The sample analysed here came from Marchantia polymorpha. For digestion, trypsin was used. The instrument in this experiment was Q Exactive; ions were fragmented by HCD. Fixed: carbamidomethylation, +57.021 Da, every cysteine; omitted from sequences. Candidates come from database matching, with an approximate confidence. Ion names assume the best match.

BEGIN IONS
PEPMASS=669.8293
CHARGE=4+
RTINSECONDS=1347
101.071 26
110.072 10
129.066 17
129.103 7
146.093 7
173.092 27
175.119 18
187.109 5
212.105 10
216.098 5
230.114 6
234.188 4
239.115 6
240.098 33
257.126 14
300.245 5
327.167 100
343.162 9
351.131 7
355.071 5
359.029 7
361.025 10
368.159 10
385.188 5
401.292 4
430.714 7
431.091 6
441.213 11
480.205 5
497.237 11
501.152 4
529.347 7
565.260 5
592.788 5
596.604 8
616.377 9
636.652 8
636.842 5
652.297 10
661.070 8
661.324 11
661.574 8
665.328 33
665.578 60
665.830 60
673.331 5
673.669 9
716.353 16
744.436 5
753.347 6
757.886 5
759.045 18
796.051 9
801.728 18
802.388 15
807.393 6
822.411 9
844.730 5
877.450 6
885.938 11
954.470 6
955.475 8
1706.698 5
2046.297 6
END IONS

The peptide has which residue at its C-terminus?
Arginine [R].

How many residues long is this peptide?
Residues: 21.

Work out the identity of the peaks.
{"y1 +R": 175.119, "y3 +IL": 401.292, "y4 +Q": 529.347, "y5 +S": 616.377, "y6 +Q": 744.436, "y12^2+": 757.886, "y14^2+ +QQ": 885.938, "y15^2+ +H": 954.470, "y15^3+": 636.652, "y19^3+": 807.393, "b2 +QQ": 257.126, "b3 +Q": 385.188, "b2-H2O": 239.115, "b2-NH3": 240.098, "b3-NH3": 368.159, "a1": 101.071, "prec-H2O^4+": 665.328, "prec-NH3^4+": 665.578, "imm H": 110.072, "prec-NH3^4+ isotope": 665.830}

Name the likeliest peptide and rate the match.
QQQQQQHQQQDRQDQQSQILR
Match confidence: 0.99